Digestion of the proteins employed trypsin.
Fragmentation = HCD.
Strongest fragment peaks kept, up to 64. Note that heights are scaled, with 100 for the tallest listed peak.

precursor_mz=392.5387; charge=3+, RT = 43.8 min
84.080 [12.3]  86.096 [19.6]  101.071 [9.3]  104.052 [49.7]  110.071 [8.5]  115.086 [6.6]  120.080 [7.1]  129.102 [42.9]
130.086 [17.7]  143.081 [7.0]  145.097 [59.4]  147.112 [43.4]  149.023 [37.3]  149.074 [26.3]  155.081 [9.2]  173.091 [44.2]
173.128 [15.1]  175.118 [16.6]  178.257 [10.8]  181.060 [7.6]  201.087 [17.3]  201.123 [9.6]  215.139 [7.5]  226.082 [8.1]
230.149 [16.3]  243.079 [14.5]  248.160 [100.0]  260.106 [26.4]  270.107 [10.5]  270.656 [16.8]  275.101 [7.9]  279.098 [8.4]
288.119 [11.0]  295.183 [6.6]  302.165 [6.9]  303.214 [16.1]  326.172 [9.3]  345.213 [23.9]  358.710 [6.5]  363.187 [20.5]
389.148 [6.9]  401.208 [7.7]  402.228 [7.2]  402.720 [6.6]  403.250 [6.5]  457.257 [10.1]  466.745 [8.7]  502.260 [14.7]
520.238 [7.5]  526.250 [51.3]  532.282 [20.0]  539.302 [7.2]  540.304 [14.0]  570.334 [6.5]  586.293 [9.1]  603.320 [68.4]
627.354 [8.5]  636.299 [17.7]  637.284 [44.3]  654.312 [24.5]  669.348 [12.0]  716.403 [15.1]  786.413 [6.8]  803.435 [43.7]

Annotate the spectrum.
147.112 y1 +K; 303.214 y2 +R; 532.282 y4 +ND; 603.320 y5 +A; 302.165 y5^2+; 716.403 y6 +I; 358.710 y6^2+; 803.435 y7 +S; 402.228 y7^2+; 466.745 y8^2+ +E; 502.260 y9^2+ +A; 173.091 b2 +TA; 129.102 y1-H2O; 130.086 y1-NH3; 401.208 y3-NH3; 586.293 y5-NH3; 786.413 y7-NH3; 155.081 b2-H2O; 145.097 a2; 270.107 int(AES-H2O); 288.119 int(AES); 84.080 imm. K-NH3; 86.096 imm. L/I

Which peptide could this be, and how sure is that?
* TAAESIANDRK	very strong

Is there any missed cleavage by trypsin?
1 (after R10).

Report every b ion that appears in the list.
b2.

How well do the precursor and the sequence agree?
The computed m/z is 392.5387; the error is therefore 0.0 ppm.

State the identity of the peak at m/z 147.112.
The m/z 147.112 peak is y1, meaning the last residue (K), charge 1+.